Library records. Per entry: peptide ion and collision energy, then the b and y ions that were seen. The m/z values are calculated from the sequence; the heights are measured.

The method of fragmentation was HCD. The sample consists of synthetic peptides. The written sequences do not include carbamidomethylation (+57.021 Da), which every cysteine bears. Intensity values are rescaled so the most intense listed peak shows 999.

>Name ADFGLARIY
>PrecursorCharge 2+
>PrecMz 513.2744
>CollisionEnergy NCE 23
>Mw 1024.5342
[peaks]
(182.081 m/z, 235) (y1)
(187.071 m/z, 228) (b2)
(295.165 m/z, 95) (y2)
(334.140 m/z, 146) (b3)
(346.708 m/z, 4) (y6(2+))
(366.195 m/z, 109) (b7(2+))
(391.161 m/z, 155) (b4)
(420.242 m/z, 999) (y7(2+))
(422.737 m/z, 44) (b8(2+))
(451.266 m/z, 180) (y3)
(477.756 m/z, 37) (y8(2+))
(504.245 m/z, 294) (b5)
(522.303 m/z, 914) (y4)
(575.282 m/z, 57) (b6)
(635.388 m/z, 337) (y5)
(692.409 m/z, 921) (y6)
(731.383 m/z, 155) (b7)
(839.477 m/z, 403) (y7)
(844.468 m/z, 255) (b8)
(954.504 m/z, 55) (y8)
$$$$

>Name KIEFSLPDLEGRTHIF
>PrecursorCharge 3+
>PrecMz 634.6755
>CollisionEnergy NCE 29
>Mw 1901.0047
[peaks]
(166.086 m/z, 78) (y1)
(242.186 m/z, 94) (b2)
(279.170 m/z, 203) (y2)
(365.703 m/z, 42) (y6(2+))
(371.229 m/z, 71) (b3)
(408.237 m/z, 7) (b7(2+))
(416.229 m/z, 23) (y3)
(430.225 m/z, 18) (y7(2+))
(465.750 m/z, 10) (b8(2+))
(486.767 m/z, 200) (y8(2+))
(517.277 m/z, 18) (y4)
(518.297 m/z, 42) (b4)
(522.292 m/z, 14) (b9(2+))
(592.807 m/z, 424) (y10(2+))
(605.329 m/z, 54) (b5)
(649.349 m/z, 69) (y11(2+))
(673.378 m/z, 13) (y5)
(692.865 m/z, 107) (y12(2+))
(693.375 m/z, 80) (b12(2+))
(718.413 m/z, 206) (b6)
(730.399 m/z, 154) (y6)
(743.899 m/z, 59) (b13(2+))
(766.399 m/z, 150) (y13(2+))
(812.428 m/z, 999) (b14(2+))
(830.920 m/z, 335) (y14(2+))
(859.442 m/z, 124) (y7)
(868.970 m/z, 42) (b15(2+))
(887.462 m/z, 158) (y15(2+))
(930.493 m/z, 149) (b8)
(972.526 m/z, 48) (y8)
(1043.577 m/z, 19) (b9)
(1087.553 m/z, 35) (y9)
(1172.620 m/z, 9) (b10)
(1184.606 m/z, 224) (y10)
(1297.690 m/z, 12) (y11)
(1384.722 m/z, 7) (y12)
$$$$

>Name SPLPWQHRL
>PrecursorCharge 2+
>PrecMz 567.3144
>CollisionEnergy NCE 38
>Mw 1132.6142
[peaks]
(132.102 m/z, 24) (y1)
(185.092 m/z, 358) (b2)
(288.203 m/z, 42) (y2)
(298.176 m/z, 61) (b3)
(370.204 m/z, 31) (y5(2+))
(418.730 m/z, 214) (y6(2+))
(425.262 m/z, 99) (y3)
(553.320 m/z, 191) (y4)
(739.400 m/z, 233) (y5)
(836.453 m/z, 999) (y6)
(949.537 m/z, 98) (y7)
$$$$